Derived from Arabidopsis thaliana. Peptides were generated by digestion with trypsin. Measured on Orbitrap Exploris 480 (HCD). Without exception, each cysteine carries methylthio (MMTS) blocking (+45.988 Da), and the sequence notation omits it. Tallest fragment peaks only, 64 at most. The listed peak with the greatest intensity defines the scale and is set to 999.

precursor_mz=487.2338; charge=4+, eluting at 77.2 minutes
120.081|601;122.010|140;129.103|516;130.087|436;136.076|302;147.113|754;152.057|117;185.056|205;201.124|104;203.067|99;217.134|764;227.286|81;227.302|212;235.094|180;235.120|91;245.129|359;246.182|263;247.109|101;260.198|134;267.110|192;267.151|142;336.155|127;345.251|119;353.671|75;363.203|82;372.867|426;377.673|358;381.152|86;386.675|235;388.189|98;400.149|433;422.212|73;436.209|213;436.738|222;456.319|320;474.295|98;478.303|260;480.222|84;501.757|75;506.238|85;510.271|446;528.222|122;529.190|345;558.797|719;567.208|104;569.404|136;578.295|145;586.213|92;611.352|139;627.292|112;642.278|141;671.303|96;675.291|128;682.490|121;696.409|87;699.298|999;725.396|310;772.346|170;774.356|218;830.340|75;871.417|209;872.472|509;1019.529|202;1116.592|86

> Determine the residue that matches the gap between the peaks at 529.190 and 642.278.
Delta = 113.088; match: leucine or isoleucine (L/I) (residue mass 113.084).

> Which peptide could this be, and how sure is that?
CIHELGMPFFNHEVVK
Match probability: 0.99

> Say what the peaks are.
* 147.113 = y1
* 246.182 = y2
* 345.251 = y3
* 474.295 = y4
* 611.352 = y5
* 725.396 = y6
* 363.203 = y6^2+
* 872.472 = y7
* 436.738 = y7^2+
* 1019.529 = y8
* 510.271 = y8^2+
* 1116.592 = y9
* 558.797 = y9^2+
* 372.867 = y9^3+
* 400.149 = b3
* 529.190 = b4
* 642.278 = b5
* 699.298 = b6
* 830.340 = b7
* 129.103 = y1-18
* 130.087 = y1-17
* 501.757 = y8-17^2+
* 122.010 = a1
* 235.094 = a2
* 671.303 = a6
* 217.134 = PF-28 internal
* 245.129 = PF internal
* 267.110 = HE internal
* 381.152 = NHE internal
* 480.222 = NHEV internal
* 506.238 = PFFN internal
* 528.222 = FNHE internal
* 772.346 = PFFNHE internal
* 120.081 = F immonium